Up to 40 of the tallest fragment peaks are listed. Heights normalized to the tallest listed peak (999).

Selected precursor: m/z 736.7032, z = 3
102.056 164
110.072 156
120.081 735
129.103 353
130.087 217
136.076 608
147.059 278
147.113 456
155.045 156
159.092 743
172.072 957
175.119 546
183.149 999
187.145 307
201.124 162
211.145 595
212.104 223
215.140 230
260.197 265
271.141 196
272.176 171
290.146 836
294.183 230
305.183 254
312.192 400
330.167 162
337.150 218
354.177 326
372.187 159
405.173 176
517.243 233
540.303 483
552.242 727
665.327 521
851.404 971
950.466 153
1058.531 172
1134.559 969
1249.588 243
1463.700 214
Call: GNVTYPITIDPSVWIFDDR - confident, 99%
PTMs: none
Calculated monoisotopic mass: 2207.0899 Da
Mass error: -1.0 ppm
Bonds covered: 12 of 18
Source protein: Uncharacterized protein YlaL (ylaL, O07636)
Matched peaks: imm. F = 120.081, imm. Y = 136.076, b2-NH3+ = 155.045, imm. W = 159.092, b2+ = 172.072, y1+ = 175.119, int PI-CO = 183.149, int IT-CO = 187.145, int VT = 201.124, int PI = 211.145, int IT = 215.140, b3+ = 271.141, y2+ = 290.146, int PIT-H2O = 294.183, int PIT = 312.192, int TID = 330.167, b4-H2O+ = 354.177, b4+ = 372.187, y3+ = 405.173, b5-H2O+ = 517.243, int PITID = 540.303, y4+ = 552.242, y5+ = 665.327, y6+ = 851.404, y7+ = 950.466, y9+ = 1134.559, y10+ = 1249.588

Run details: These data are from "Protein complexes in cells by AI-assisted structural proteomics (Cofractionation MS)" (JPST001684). In terms of species, the sample is from Bacillus subtilis subsp. subtilis str. 168. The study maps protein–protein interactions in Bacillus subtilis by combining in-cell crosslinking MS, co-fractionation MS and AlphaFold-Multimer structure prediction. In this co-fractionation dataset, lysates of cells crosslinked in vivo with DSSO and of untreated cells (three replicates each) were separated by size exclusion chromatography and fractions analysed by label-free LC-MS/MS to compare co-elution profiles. The sample: strain: 168. The digestion used trypsin. MS/MS acquired on Q Exactive.